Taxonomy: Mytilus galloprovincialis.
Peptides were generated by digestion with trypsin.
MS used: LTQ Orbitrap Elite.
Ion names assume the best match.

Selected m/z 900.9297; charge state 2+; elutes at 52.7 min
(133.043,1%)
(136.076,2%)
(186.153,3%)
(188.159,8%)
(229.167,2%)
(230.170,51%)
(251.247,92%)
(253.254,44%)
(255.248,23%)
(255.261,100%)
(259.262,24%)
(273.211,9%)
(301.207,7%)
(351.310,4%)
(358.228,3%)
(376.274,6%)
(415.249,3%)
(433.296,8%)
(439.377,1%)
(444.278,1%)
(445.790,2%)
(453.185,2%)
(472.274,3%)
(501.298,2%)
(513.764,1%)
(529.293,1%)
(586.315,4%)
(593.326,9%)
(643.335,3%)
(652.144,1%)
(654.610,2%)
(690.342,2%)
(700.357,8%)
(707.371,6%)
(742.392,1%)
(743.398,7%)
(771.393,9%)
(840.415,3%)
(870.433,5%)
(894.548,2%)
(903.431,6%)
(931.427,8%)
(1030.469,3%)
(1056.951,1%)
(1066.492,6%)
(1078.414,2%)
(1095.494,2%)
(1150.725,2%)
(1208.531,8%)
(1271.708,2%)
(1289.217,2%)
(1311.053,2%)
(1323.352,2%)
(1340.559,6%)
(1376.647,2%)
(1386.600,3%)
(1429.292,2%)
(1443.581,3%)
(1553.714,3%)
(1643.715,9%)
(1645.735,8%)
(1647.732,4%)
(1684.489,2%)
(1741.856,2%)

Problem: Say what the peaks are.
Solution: 376.274: y1, 433.296: y2, 593.326: y3, 707.371: y4, 870.433: y5, 1030.469: y6, 1386.600: y12, 301.207: b1, 358.228: b2, 415.249: b3, 472.274: b4, 529.293: b5, 586.315: b6, 643.335: b7, 700.357: b8, 771.393: b9, 931.427: b10, 1208.531: b12, 690.342: y4-NH3, 273.211: a1, 444.278: a4, 501.298: a5, 743.398: a9, 903.431: a10, 133.043: imm C(cam), 136.076: imm Y, 230.170: cleaved tag

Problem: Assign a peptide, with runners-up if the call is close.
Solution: [+229.1629]-AGGGGGGGAC[+57.0215]YNC[+57.0215]GK[+229.1629] (near certain, 99%)

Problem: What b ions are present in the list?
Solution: b1, b2, b3, b4, b5, b6, b7, b8, b9, b10 and b12.

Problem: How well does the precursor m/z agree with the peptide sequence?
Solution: Calculation gives m/z 900.9297, hence an error of 0.0 ppm.

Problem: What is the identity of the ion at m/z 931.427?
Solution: At m/z 931.427 the ion is b10, which denotes the first 10 residues (AGGGGGGGAC), charge 1+.

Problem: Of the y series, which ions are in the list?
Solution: y1, y2, y3, y4, y5, y6 and y12.